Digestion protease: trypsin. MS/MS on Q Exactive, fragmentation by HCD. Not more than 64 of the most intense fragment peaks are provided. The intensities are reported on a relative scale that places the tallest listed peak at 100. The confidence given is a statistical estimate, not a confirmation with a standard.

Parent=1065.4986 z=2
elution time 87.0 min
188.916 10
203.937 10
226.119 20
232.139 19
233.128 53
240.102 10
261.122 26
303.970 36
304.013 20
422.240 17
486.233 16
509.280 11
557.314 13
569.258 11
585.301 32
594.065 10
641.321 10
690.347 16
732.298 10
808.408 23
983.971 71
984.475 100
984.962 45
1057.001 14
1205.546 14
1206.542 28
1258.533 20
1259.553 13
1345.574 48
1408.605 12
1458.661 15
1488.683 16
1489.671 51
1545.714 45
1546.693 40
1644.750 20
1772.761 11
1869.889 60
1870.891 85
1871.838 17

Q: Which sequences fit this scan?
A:
  YPPQVSISGYDDNWYIGR (99%)

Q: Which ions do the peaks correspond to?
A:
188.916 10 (?)
203.937 10 (?)
226.119 20 (int PQ)
232.139 19 (y2)
233.128 53 (a2)
240.102 10 (?)
261.122 26 (b2)
303.970 36 (?)
304.013 20 (?)
422.240 17 (int PPQV)
486.233 16 (b4)
509.280 11 (?)
557.314 13 (?)
569.258 11 (?)
585.301 32 (b5)
594.065 10 (?)
641.321 10 (?)
690.347 16 (?)
732.298 10 (?)
808.408 23 (y6)
983.971 71 (y17++)
984.475 100 (y17++ isotope)
984.962 45 (?)
1057.001 14 (?)
1205.546 14 (?)
1206.542 28 (?)
1258.533 20 (y10)
1259.553 13 (?)
1345.574 48 (y11)
1408.605 12 (?)
1458.661 15 (y12)
1488.683 16 (?)
1489.671 51 (?)
1545.714 45 (?)
1546.693 40 (?)
1644.750 20 (y14)
1772.761 11 (?)
1869.889 60 (y16)
1870.891 85 (y16 isotope)
1871.838 17 (?)